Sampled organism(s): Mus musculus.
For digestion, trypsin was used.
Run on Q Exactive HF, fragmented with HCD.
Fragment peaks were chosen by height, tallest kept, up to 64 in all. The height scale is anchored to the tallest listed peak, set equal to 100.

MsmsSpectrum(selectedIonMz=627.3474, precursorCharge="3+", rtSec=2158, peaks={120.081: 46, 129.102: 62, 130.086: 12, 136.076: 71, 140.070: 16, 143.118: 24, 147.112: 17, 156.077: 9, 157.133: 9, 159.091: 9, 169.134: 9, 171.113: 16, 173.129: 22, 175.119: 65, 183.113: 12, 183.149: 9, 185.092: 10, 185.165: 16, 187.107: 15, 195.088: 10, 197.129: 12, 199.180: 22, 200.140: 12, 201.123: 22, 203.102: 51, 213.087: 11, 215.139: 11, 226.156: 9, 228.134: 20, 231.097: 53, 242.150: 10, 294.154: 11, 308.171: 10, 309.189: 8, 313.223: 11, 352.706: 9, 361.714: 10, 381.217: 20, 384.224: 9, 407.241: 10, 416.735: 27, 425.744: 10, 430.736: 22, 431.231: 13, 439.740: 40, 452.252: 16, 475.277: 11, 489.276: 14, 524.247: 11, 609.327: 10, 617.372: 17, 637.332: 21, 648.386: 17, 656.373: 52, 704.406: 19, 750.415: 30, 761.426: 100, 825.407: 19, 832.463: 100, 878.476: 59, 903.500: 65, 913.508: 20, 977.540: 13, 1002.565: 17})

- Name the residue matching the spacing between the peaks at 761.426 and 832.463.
  Observed 71.037, residue mass 71.037, matched to alanine (A).

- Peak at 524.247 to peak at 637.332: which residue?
  The distance between the peaks is 113.085, which fits the residue mass of leucine or isoleucine (L/I), 113.084.

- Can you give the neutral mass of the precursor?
  The value is 1879.020 Da, the product of (m/z − 1.00728) and 3.

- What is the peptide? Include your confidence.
  TEVGHLIQVAAGSSNLKR, probability 99%

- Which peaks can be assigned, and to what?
  143.12: internal VA-CO
171.11: internal VA
175.12: y1
195.09: internal GH
200.14: y3-NH3^2
203.10: a2
213.09: b2-H2O
228.13: internal QV
231.10: b2
242.15: internal IQ
294.15: internal VGH
308.17: internal GHL
309.19: y5^2
352.71: y6^2
381.22: y7^2
407.24: internal VGHL
416.74: y8^2
430.74: b8-H2O^2
431.23: b8-NH3^2
439.74: b8^2
452.25: y9^2
489.28: b9^2
524.25: b5
617.37: y5
637.33: b6
704.41: y6
750.42: b7
761.43: y7
832.46: y8
878.48: b8
903.50: y9
977.54: b9
1002.57: y10